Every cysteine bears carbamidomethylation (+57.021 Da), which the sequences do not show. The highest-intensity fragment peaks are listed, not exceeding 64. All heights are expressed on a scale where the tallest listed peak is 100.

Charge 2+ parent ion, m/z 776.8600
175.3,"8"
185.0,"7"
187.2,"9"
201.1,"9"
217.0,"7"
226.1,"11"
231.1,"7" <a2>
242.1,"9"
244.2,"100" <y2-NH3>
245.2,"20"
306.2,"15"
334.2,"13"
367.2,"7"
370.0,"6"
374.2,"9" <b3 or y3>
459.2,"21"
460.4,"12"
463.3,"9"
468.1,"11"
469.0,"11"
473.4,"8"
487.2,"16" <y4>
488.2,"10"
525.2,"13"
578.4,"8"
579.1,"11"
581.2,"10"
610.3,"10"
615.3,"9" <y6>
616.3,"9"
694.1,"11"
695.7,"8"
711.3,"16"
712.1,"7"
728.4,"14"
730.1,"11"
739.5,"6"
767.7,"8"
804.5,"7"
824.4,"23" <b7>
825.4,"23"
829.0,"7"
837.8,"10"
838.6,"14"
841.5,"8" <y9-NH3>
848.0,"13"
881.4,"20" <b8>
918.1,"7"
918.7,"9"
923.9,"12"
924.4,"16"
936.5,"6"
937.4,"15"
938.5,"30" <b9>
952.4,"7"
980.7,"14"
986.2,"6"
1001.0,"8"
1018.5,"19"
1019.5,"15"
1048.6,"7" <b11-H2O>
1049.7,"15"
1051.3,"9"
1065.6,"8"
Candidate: EEDSSFEGGGALLNK (60%)
Measured neutral mass: 1551.705 Da

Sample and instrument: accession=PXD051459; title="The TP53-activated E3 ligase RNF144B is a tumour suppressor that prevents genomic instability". The sample was prepared from Mus musculus. Experimental condition: material: oncogene-expressing (E1A, HRas G12V) mouse embryonic fibroblasts; genotype: Rnf144b knockdown (shRNA); medium: DMEM with 10% FBS. The digest was prepared with trypsin. Spectra were recorded on Orbitrap Eclipse using HCD fragmentation. Expect fragment mass errors of up to 0.5 m/z.